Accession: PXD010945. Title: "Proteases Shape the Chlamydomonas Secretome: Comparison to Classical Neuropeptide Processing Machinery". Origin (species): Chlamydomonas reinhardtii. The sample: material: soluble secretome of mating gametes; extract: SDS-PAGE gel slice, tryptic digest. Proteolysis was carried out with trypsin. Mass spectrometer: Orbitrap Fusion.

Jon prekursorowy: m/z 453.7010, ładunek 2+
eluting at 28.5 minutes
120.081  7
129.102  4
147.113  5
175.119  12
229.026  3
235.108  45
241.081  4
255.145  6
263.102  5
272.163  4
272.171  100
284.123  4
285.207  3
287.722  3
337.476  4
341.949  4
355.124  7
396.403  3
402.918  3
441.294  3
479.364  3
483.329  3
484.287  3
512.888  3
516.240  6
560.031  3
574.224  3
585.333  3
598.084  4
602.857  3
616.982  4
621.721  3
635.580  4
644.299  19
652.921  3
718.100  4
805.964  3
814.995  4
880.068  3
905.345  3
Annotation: 175.119: y1, 272.171: y2, 516.240: y4, 644.299: y5, 263.102: b2, 255.145: y2-NH3, 235.108: a2, 120.081: immonium F
ID: DFQEDPR
Estimated probability: 95%
Alternatives: nothing close
Modified residues: none
Molecular formula: C38H55N11O15
Explained intensity: 62%
Bond coverage: 4 of 6
From protein: STI1 domain-containing protein (CHLRE_03g189950v5, A0A2K3DY96)
Residues the ladder does not order: D1-F2, E4-D5